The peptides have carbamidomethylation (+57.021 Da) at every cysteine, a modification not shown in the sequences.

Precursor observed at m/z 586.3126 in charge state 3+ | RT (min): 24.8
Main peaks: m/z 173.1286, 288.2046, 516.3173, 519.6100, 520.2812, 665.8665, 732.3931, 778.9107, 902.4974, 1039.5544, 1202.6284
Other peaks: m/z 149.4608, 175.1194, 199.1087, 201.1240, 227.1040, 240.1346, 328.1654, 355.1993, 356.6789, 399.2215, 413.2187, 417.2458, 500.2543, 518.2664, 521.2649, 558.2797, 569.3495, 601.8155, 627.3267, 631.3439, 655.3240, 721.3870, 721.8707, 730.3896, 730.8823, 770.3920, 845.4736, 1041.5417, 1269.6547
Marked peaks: y(1) +R = 175.12, y(2) +I = 288.20, y(3) +E = 417.25, y(4) +V = 516.32, y(5) +D = 631.34, y(6) +T = 732.39, y(7) +L = 845.47, y(8) +G = 902.50, y(9) +H = 1039.55, y(9)++ = 520.28, y(10) +Y = 1202.63, y(10)++ = 601.82, y(11)++ +K = 665.87, y(12)++ +E = 730.39, y(13)++ +P = 778.91, y(13)+++ = 519.61, b(2) +SL = 201.12, y(12)-H2O++ = 721.39, y(12)-NH3++ = 721.87, y(13)-NH3++ = 770.39, a(2) = 173.13, int. PE-CO = 199.11, int. PE = 227.10, int. PEK = 355.20, int. PEKY = 518.27, int. PEKYH = 655.32
Candidates, best first:
1. SLPEKYHGLTDVEIR, confident
Molecular formula: C78H125N21O25 | Theoretical neutral mass: 1755.9155 Da | Mass error: +0.2 ppm | Matched intensity: 85% | Backbone bonds with an ion: 13 of 14 | Protein: Lysine--tRNA ligase (lysS, Q8RG52) | Residues: 140-154 | Neutral mass: 1755.916 Da | Stretches of unproven order: S1-L2

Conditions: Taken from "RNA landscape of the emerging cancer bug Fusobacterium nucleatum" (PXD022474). Biological source: Fusobacterium nucleatum subsp. nucleatum ATCC 23726. Conditions of this sample: strain: ATCC 23726. The protein sample was treated with trypsin for digestion. Tandem mass spectra were obtained on Orbitrap Fusion by means of HCD fragmentation.